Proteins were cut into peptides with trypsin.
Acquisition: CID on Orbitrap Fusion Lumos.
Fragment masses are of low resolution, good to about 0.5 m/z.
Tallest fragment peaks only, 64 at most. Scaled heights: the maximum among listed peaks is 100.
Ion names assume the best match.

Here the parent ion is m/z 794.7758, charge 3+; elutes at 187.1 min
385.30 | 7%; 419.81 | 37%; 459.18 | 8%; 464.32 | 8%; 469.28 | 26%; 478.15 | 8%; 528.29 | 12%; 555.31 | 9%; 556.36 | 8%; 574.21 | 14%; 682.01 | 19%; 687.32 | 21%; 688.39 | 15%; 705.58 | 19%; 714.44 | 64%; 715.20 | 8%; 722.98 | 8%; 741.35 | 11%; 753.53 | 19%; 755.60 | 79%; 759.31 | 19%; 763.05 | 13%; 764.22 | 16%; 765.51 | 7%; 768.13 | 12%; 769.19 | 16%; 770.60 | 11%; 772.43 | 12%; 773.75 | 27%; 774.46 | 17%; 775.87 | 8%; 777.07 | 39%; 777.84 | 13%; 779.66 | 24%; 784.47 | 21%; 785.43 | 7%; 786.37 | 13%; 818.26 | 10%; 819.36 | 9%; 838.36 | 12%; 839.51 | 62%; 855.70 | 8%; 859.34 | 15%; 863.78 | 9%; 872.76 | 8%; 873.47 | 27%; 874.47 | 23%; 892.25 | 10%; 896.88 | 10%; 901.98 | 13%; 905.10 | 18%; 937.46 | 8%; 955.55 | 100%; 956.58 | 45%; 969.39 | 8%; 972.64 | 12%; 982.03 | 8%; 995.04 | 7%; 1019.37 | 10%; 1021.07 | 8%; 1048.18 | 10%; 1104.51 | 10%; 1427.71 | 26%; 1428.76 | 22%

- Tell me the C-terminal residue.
  Residue: arginine (R).

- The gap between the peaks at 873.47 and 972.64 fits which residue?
  That is a gap of 99.17, so it matches valine (V) (residue mass 99.07).

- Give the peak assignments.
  [(459.18, "y4"), (574.21, "y5"), (687.32, "y6"), (786.37, "y7"), (873.47, "y8"), (972.64, "y9"), (1427.71, "y13"), (714.44, "y13^2+"), (764.22, "y14^2+"), (528.29, "b3"), (955.55, "b7"), (755.60, "b12^2+"), (905.10, "b15^2+"), (1048.18, "b18^2+"), (1104.51, "b19^2+"), (937.46, "b7-18"), (839.51, "b14-18^2+ or b6-17"), (956.58, "b7 isotope"), (1428.76, "y13 isotope")]

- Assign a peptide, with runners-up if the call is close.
  [TMT6plex]-VQALQSVPETQVSVLDNGLR
Chance of being right: 99%

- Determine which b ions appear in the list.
  b3, b7, b12, b15, b18 and b19.